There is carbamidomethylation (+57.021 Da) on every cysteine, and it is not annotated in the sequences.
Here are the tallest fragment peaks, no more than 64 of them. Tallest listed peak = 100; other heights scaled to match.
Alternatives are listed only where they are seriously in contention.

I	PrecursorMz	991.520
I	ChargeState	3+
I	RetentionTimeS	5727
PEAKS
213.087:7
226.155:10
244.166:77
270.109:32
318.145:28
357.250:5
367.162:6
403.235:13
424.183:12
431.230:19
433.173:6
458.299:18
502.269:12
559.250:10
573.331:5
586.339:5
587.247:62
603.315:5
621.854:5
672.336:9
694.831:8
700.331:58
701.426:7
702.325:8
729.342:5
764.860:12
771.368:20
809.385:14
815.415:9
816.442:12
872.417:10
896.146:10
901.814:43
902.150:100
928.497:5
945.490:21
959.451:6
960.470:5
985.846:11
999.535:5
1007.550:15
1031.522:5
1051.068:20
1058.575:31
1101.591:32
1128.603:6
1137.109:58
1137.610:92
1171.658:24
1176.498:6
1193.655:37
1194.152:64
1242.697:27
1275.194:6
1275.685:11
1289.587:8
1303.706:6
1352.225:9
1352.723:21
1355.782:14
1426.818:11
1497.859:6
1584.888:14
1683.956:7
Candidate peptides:
  GPDPGYIATSGCIVSAALAILEDKDTLPK | probable
Calculated monoisotopic mass: 2971.5212 Da
Explained intensity: 92%
Source protein: Sacchrp_dh_NADP domain-containing protein (WBGene00205775, A0A2A6CRN5)
Location: 378-406
Protein's organism: Pristionchus pacificus
Residues whose order the peaks leave open: G1-D3, G11-C12, P28-K29
Assigned peaks:
213.087 int. PD
226.155 y2-H2O
244.166 y2
270.109 b3
318.145 int. PGY
357.250 y3
367.162 b4
424.183 b5
431.230 int. PGYI
433.173 int. DPGY
458.299 y4
502.269 int. PGYIA
559.250 a6
573.331 y5
586.339 y10++
587.247 b6
603.315 int. PGYIAT
621.854 y11++
672.336 a7
700.331 b7
701.426 y6
771.368 b8
816.442 y7
872.417 b9
901.814 y26+++
902.150 y26+++ iso1
945.490 y8
959.451 b10
985.846 prec-NH3+++
1007.550 y19++
1051.068 y20++
1058.575 y9
1101.591 y21++
1128.603 y22-NH3++
1137.109 y22++
1137.610 y22++ iso1
1171.658 y10
1176.498 b12
1193.655 y23++
1194.152 y23++ iso1
1242.697 y11
1275.194 y24++
1275.685 y24++ iso1
1289.587 b13
1352.225 y26++
1352.723 y26++ iso1
1355.782 y12
1426.818 y13
1497.859 y14
1584.888 y15
1683.956 y16

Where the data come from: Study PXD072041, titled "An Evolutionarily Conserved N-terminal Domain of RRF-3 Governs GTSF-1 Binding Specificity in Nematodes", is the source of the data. Species in the dataset: Caenorhabditis briggsae and Pristionchus pacificus. The sample: material: whole animals (gravid adults); genotype: wild type; treatment: IgG control (rabbit IgG); time: adult; extract: immunoprecipitation. The peptides come from proteins digested with trypsin. Mass spectrometer Q Exactive Plus, fragmentation HCD.